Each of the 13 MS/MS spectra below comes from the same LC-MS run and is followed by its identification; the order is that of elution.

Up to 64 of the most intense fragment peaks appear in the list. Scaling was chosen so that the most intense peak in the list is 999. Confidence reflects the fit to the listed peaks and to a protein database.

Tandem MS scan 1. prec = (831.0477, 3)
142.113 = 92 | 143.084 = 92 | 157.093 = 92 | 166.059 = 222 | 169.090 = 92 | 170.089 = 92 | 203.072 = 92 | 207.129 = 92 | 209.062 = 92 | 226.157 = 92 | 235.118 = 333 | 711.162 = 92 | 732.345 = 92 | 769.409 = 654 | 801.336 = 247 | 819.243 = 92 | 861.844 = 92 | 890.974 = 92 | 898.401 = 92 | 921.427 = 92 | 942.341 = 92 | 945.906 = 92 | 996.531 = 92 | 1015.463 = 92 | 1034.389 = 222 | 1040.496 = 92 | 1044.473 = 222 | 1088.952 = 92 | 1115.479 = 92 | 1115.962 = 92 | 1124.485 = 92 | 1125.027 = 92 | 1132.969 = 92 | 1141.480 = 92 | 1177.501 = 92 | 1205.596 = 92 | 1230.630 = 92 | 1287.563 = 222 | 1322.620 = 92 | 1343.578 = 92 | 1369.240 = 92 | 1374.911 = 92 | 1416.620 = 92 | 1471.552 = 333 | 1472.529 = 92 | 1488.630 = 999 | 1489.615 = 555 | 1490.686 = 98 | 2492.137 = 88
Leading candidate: RDVGEDELENESDPHPASAQAPK
ID confidence: highly likely, 90%
Alternatives: none
Matched intensity: 32%
Neutral mass: 2490.121 Da
Residues the ladder does not order: R1-E7, L8-E11, S12-D13, P14-H15, P16-A17, S18-Q20, P22-K23
Fragment matches:
769.409,y8
801.336,b7
945.906,b17++
1088.952,b20++
1115.479,b21-H2O++
1115.962,b21-NH3++
1124.485,b21++
1205.596,y12
1488.630,b13

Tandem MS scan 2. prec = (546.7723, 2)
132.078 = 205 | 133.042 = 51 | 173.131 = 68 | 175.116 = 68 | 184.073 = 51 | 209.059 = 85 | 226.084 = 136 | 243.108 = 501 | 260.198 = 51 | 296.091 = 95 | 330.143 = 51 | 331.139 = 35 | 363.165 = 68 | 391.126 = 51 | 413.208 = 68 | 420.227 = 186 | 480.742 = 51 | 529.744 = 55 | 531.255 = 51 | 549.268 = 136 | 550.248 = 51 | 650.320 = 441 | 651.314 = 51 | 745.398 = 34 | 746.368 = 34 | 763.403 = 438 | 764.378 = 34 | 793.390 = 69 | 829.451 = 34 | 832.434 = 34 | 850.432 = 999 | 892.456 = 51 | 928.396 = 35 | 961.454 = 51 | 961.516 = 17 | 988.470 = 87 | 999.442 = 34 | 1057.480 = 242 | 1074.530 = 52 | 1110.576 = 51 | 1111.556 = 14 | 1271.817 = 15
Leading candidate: NQSLTEC[Carbamidomethyl]LK
ID confidence: almost certain, 99%
Alternatives: none
Matched intensity: 67%
Neutral mass: 1091.530 Da
Residues the ladder does not order: N1-Q2, L8-K9
Fragment matches:
133.042,imm(C(cam))
226.084,b2-NH3
243.108,b2
260.198,y2
330.143,b3
391.126,int(TEC[Carbamidomethyl])
420.227,y3
480.742,y8-H2O++
531.255,y4-H2O
549.268,y4
650.320,y5
745.398,y6-H2O
746.368,y6-NH3
763.403,y6
832.434,y7-H2O
850.432,y7
961.454,y8-NH3

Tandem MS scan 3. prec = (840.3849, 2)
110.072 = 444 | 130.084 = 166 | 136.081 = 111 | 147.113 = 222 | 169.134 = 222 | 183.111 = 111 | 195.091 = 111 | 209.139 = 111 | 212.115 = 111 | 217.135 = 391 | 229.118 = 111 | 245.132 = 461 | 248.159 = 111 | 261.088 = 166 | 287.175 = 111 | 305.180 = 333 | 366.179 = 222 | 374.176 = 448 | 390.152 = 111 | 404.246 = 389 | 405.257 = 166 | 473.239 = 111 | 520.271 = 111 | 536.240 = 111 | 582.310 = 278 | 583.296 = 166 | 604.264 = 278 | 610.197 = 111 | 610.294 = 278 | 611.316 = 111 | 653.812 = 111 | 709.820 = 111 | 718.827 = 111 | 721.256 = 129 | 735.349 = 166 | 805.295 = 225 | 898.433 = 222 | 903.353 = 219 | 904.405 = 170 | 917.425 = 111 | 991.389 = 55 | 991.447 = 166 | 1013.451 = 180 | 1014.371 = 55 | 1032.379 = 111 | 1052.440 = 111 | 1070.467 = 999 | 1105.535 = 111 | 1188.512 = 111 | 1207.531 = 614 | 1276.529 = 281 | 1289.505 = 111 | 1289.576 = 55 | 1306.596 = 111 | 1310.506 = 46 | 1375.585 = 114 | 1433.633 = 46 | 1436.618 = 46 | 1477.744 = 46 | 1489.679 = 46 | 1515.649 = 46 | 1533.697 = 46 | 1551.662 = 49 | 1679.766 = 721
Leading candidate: LMEVHGDYSEDVGTK
ID confidence: almost certain, 99%
Alternatives: none
Matched intensity: 68%
Neutral mass: 1678.755 Da
Residues the ladder does not order: L1-M2, D7-Y8, S9-D11
Fragment matches:
110.072,imm(H)
130.084,y1-NH3
147.113,y1
217.135,a2
229.118,int(EV)
245.132,b2
248.159,y2
261.088,int(ME)
287.175,y3-H2O
305.180,y3
366.179,int(EVH)
374.176,b3
404.246,y4
473.239,b4
582.310,a5
604.264,y11++
610.294,b5
653.812,y12++
709.820,y13-NH3++
735.349,y7
1013.451,y9
1052.440,y10-H2O
1070.467,y10
1207.531,y11
1276.529,b11
1289.576,y12-NH3
1306.596,y12
1375.585,b12
1515.649,b14-H2O
1679.766,p

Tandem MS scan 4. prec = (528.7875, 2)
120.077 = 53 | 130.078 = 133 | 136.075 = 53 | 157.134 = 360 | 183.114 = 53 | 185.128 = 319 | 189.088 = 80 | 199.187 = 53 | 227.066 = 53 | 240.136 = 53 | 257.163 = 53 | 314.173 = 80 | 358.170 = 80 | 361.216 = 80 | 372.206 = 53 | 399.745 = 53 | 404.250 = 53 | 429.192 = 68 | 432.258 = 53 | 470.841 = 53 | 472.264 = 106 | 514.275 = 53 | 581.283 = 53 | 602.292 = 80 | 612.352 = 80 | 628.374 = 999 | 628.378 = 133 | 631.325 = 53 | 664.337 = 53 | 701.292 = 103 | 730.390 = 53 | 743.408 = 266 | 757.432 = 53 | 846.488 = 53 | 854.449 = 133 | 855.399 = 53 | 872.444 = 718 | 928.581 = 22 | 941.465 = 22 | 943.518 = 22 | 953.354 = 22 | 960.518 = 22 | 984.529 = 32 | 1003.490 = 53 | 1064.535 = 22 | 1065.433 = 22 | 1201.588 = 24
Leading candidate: ALEDPVASVR
ID confidence: almost certain, 99%
Alternatives: none
Matched intensity: 45%
Neutral mass: 1055.560 Da
Residues the ladder does not order: A1-L2, P5-V6, S8-R10
Fragment matches:
157.134,a2
185.128,b2
257.163,y2-NH3
314.173,b3
361.216,y3
372.206,y7++
429.192,b4
432.258,y4
628.378,y6
743.408,y7
854.449,y8-H2O
872.444,y8

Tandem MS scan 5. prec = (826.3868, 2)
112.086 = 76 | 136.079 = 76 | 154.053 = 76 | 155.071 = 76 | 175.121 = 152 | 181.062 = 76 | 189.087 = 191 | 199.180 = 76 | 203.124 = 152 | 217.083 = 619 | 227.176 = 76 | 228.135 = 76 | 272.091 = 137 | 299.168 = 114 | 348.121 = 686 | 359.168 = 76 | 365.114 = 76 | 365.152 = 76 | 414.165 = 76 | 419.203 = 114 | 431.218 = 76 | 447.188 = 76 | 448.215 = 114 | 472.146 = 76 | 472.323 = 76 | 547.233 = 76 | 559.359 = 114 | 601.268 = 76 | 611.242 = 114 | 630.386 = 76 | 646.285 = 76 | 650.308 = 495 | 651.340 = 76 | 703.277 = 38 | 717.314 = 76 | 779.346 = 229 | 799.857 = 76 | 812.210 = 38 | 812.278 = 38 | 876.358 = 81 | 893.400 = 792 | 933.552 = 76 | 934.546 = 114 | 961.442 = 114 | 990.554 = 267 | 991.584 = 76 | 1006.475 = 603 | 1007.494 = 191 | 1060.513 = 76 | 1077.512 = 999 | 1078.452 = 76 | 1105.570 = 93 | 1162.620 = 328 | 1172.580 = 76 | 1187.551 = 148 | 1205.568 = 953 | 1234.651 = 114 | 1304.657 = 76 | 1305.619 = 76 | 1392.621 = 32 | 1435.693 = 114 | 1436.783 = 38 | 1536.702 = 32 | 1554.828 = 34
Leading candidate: SEMVQAINETTSGER
ID confidence: almost certain, 99%
Alternatives: none
Matched intensity: 62%
Neutral mass: 1650.759 Da
Residues the ladder does not order: S1-E2, S12-E14
Fragment matches:
112.086,imm(R-NH3)
175.121,y1
189.087,a2
217.083,b2
228.135,int(VQ)
299.168,int(VQA)
348.121,b3
447.188,b4
448.215,y4
646.285,b6
650.308,y6
779.346,y7
876.358,y8-NH3
893.400,y8
1006.475,y9
1077.512,y10
1187.551,y11-H2O
1205.568,y11
1304.657,y12
1435.693,y13

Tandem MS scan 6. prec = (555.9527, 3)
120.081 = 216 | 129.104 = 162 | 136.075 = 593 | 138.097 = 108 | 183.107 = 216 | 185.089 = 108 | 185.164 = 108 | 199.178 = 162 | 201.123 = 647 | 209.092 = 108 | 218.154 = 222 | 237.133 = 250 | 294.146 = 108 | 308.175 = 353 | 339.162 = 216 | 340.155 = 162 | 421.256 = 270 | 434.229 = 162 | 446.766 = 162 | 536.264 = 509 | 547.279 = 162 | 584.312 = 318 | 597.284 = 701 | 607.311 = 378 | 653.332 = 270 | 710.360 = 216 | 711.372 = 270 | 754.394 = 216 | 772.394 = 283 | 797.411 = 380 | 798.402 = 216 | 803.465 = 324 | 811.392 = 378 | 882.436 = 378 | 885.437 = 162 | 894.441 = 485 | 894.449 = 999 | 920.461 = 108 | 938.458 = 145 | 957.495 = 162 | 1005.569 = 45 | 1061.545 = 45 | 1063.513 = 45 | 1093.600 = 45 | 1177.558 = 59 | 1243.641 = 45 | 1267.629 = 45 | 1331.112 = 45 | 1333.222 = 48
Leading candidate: VHALYSTPSIYTDAK
ID confidence: almost certain, 99%
Alternatives: none
Matched intensity: 51%
Neutral mass: 1664.836 Da
Residues the ladder does not order: V1-H2, S6-T7, T12-D13, A14-K15
Fragment matches:
136.075,imm(Y)
201.123,y2-NH3
218.154,y2
237.133,b2
308.175,b3
421.256,b4
434.229,y4
584.312,b5
597.284,y5
653.332,b6-H2O
710.360,y6
754.394,b7-H2O
772.394,b7
797.411,y7
894.449,y8
938.458,b9-H2O

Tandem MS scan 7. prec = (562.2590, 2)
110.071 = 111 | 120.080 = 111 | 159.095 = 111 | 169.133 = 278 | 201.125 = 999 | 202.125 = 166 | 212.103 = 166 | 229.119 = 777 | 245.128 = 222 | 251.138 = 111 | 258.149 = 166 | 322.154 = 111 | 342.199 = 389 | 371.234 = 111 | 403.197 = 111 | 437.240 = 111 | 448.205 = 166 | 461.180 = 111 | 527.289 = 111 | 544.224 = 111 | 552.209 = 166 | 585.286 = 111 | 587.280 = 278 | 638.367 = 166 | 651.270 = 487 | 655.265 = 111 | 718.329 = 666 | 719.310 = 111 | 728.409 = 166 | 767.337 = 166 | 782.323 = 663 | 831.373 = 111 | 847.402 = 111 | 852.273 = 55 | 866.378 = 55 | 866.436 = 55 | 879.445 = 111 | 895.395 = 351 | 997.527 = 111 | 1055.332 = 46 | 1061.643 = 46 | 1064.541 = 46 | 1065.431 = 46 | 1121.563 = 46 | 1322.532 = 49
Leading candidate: DIIMVDDM[Oxidation]R
ID confidence: almost certain, 99%
Alternatives: none
Matched intensity: 49%
Neutral mass: 1122.503 Da
Residues the ladder does not order: D1-I2, M8-R9
Fragment matches:
201.125,a2
229.119,b2
322.154,y2
342.199,b3
448.205,y7++
552.209,y4
587.280,y5-CH4SO
651.270,y5
782.323,y6
895.395,y7

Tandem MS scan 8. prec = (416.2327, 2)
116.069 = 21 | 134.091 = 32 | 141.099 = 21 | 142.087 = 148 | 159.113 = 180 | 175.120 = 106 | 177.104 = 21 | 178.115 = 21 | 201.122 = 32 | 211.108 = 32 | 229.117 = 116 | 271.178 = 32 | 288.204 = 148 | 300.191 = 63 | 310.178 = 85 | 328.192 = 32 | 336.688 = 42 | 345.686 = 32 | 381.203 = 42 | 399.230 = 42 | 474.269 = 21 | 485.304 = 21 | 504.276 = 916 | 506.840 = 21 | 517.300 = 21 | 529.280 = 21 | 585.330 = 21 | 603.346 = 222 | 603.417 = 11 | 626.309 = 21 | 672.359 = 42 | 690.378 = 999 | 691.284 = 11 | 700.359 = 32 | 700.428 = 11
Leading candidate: [Acetyl]-VSVSEIR
ID confidence: almost certain, 99%
Alternatives: none
Matched intensity: 85%
Neutral mass: 830.451 Da
Residues the ladder does not order: S4-E5
Fragment matches:
142.087,b1
175.120,y1
201.122,a2
211.108,b2-H2O
229.117,b2
271.178,y2-NH3
288.204,y2
300.191,a3
310.178,b3-H2O
328.192,b3
336.688,y6-H2O++
399.230,y3-H2O
504.276,y4
585.330,y5-H2O
603.346,y5
672.359,y6-H2O
690.378,y6

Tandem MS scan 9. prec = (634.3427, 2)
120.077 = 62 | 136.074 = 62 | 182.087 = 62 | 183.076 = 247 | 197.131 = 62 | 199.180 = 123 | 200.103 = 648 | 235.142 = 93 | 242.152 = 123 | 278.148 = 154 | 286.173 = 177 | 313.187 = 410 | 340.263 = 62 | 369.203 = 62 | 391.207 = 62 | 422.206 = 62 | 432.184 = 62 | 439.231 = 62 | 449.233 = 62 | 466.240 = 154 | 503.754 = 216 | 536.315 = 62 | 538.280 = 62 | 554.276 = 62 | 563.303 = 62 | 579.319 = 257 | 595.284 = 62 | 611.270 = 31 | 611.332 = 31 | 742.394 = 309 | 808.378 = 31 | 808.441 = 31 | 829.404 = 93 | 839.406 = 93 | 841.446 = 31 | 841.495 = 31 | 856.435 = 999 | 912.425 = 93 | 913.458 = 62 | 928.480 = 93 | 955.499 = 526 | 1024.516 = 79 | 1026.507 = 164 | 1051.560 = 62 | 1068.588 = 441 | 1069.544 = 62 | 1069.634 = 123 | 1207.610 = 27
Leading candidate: AQLVNYIQYR
ID confidence: almost certain, 99%
Alternatives: none
Matched intensity: 62%
Neutral mass: 1266.671 Da
Residues the ladder does not order: A1-Q2, Q8-R10
Fragment matches:
136.074,imm(Y)
183.076,b2-NH3
200.103,b2
242.152,int(QL)
313.187,b3
466.240,y3
579.319,y4
742.394,y5
839.406,y6-NH3
856.435,y6
955.499,y7
1051.560,y8-NH3
1068.588,y8

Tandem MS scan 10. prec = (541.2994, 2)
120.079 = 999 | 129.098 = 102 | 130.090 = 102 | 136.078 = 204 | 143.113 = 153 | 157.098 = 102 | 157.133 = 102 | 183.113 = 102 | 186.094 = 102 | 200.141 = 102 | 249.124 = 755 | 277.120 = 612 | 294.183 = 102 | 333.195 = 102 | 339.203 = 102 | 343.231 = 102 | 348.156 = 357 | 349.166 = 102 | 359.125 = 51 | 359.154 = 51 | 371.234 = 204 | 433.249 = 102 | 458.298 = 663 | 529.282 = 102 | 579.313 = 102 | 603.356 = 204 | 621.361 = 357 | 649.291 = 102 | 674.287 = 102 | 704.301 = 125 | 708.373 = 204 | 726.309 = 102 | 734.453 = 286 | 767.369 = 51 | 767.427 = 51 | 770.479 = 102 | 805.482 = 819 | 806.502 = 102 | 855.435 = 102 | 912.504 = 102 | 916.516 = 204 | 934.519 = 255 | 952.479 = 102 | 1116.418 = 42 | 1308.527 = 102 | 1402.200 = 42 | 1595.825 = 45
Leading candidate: FEAIYPTLK
ID confidence: almost certain, 99%
Alternatives: none
Matched intensity: 63%
Neutral mass: 1080.584 Da
Residues the ladder does not order: P6-K9
Fragment matches:
120.079,imm(F)
136.078,imm(Y)
249.124,a2
277.120,b2
343.231,y3-H2O
348.156,b3
458.298,y4
603.356,y5-H2O
621.361,y5
734.453,y6
805.482,y7
916.516,y8-H2O
934.519,y8

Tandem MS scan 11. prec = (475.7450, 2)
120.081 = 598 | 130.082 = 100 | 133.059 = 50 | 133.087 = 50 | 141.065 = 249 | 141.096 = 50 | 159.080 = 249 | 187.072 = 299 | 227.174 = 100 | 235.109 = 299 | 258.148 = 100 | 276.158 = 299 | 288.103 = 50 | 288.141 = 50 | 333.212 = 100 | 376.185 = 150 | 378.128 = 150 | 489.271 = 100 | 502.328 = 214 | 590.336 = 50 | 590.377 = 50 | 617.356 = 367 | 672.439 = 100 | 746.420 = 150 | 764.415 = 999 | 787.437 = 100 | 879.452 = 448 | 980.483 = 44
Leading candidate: ADFDLLEK
ID confidence: almost certain, 99%
Alternatives: none
Matched intensity: 49%
Neutral mass: 949.475 Da
Residues the ladder does not order: E7-K8
Fragment matches:
120.081,imm(F)
159.080,a2
187.072,b2
258.148,y2-H2O
276.158,y2
502.328,y4
617.356,y5
746.420,y6-H2O
879.452,y7

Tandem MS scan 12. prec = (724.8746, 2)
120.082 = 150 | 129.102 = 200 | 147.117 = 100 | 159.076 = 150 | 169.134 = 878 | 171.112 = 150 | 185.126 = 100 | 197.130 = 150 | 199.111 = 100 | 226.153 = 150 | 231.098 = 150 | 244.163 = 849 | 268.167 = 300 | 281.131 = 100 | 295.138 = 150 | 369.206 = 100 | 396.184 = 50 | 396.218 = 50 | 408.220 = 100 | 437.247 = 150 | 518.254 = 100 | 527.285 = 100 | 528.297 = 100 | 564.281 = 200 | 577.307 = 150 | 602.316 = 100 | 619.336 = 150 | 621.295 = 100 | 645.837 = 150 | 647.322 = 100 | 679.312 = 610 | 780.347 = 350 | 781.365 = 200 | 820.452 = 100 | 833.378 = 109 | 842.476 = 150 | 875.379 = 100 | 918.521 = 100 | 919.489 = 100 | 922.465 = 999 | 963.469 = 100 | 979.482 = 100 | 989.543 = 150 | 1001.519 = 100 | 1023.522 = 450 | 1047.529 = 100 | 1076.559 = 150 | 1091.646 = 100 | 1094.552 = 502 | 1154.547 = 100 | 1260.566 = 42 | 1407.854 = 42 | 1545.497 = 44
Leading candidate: GTPVATPTFFADPK
ID confidence: highly likely, 90%
Alternatives: none
Matched intensity: 52%
Neutral mass: 1447.735 Da
Residues the ladder does not order: G1-T2, P3-V4, P7-F9, F10-D12, P13-K14
Fragment matches:
120.082,imm(F)
129.102,y1-H2O
159.076,b2
226.153,y2-H2O
244.163,y2
268.167,int(PVA)
408.220,b5-H2O
527.285,b6
564.281,int(PTFFA)
577.307,y5
645.837,y12++
679.312,int(PTFFAD)
922.465,y8
1001.519,b10-H2O
1023.522,y9
1076.559,y10-H2O
1094.552,y10

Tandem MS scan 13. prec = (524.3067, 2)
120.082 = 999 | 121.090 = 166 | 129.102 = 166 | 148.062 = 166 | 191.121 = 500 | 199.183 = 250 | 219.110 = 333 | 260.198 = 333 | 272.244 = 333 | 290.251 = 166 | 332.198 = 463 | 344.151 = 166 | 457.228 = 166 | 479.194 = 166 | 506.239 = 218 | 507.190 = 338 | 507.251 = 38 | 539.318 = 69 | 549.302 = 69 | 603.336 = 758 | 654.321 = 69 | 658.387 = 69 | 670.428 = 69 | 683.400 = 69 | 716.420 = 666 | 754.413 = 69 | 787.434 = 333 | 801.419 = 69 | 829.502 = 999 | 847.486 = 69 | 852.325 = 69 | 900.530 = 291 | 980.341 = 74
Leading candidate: FALLVEDLK
ID confidence: almost certain, 99%
Alternatives: none
Matched intensity: 65%
Neutral mass: 1046.599 Da
Residues the ladder does not order: V5-D7, L8-K9
Fragment matches:
120.082,imm(F)
129.102,y1-H2O
191.121,a2
219.110,b2
260.198,y2
332.198,b3
457.228,int(LVED)
603.336,y5
716.420,y6
829.502,y7
900.530,y8

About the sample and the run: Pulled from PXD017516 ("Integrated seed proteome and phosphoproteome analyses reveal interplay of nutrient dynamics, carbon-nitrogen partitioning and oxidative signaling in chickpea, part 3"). The origin of the sample is Cicer arietinum. Digestion: trypsin. The data come from TripleTOF 6600.